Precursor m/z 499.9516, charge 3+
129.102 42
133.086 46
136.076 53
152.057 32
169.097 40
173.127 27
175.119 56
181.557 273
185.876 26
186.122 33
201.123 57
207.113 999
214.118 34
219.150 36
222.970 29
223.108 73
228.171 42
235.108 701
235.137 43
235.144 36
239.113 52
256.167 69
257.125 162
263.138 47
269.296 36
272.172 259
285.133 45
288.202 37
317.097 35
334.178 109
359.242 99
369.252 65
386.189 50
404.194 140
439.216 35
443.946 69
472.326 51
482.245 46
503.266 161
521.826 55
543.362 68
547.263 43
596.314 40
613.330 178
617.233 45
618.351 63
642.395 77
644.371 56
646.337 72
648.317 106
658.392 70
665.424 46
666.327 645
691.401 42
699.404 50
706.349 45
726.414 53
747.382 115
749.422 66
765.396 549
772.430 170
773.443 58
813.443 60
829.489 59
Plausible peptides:
* KDAANLLNDALAIR (confidence 90%)
Chemical formula: C64H112N20O21
Matched intensity: 12%
Backbone bonds with an ion: 8 of 13
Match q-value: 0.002
From protein: Kinesin light chain 1 (Klc1, O88447)
Taxon: Mus musculus
Termini: one end was not made by the enzyme
Peaks accounted for: b6 = 613.330, y7 = 772.430, y3 = 359.242, y6 = 658.392, y5 = 543.362, prec²⁺ = 749.422, y1 = 175.119, b7 = 726.414, y4 = 472.326, y2 = 288.202

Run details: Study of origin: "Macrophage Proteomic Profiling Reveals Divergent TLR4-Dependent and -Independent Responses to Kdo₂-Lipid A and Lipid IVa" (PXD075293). Organism(s): Mus musculus. Sample details: strain: immortalized bone-marrow-derived macrophages (iBMDM); material: cells; genotype: wild type; treatment: Pam3CSK4 priming then transfected Kdo2-lipid A (double stimulation); time: 6 h priming then 24 h transfection. The digesting enzyme was trypsin. The fragmentation method was HCD, and the measurements were made on LTQ Orbitrap Elite.